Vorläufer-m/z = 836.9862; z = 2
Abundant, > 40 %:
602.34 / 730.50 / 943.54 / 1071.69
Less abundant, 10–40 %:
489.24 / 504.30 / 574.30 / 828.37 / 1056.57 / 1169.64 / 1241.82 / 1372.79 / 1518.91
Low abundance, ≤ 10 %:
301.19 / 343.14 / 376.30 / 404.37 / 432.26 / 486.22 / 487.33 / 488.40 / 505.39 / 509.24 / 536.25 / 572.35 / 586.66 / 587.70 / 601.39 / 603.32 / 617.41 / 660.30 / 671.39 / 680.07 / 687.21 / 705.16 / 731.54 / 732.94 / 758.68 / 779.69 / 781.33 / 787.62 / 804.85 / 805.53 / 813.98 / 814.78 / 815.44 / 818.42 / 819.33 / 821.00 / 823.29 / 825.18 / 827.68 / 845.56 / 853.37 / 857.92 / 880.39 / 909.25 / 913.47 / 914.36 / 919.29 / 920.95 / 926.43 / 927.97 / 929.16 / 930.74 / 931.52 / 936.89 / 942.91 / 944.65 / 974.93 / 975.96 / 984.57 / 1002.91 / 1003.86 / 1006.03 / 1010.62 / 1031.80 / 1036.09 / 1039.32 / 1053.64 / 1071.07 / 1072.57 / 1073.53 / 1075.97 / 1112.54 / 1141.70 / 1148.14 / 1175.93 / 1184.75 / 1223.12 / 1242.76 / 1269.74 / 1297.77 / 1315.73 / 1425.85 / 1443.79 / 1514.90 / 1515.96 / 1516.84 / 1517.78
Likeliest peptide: (+229.16)-AMGLPEDLIQK(+229.16)
Conf.: high, 99%
PTMs: a TMT 6/10/11-plex tag on the N-terminus and a TMT 6/10/11-plex tag on K11
Molecular formula: C69[13C]8H131N15[15N]2O21S
Monoisotopic mass: 1671.9635 Da
Mass error: -3.4 ppm
Explained intensity: 65%
Cleavages seen: 9 of 10
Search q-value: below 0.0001
Order not fixed by the main ion series: P5-E6
Annotated peaks:
- b1, 301.19
- y1, 376.30
- b2, 432.26
- y2-NH3, 487.33
- b3, 489.24
- y2, 504.30
- y2+i, 505.39
- a4, 574.30
- b4, 602.34
- b4+i, 603.32
- y3, 617.41
- y4, 730.50
- y4+i, 731.54
- y5, 845.56
- b7, 943.54
- b7+i, 944.65
- b8, 1056.57
- y7, 1071.69
- y7+i, 1072.57
- b9, 1169.64
- y8, 1184.75
- y9, 1241.82
- y9+i, 1242.76
- b10, 1297.77
- y10, 1372.79

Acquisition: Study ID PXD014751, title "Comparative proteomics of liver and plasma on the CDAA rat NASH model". Sample source (organism): Rattus norvegicus. The sample: strain: Han Wistar (RjHan:WI); time: 12 weeks on diet; diet: CDAA and CSAA animals mixed in one TMT plex. enzyme=trypsin. MS/MS on Orbitrap Fusion Lumos, fragmentation by CID. Fragment masses are of low resolution, good to about 0.5 m/z.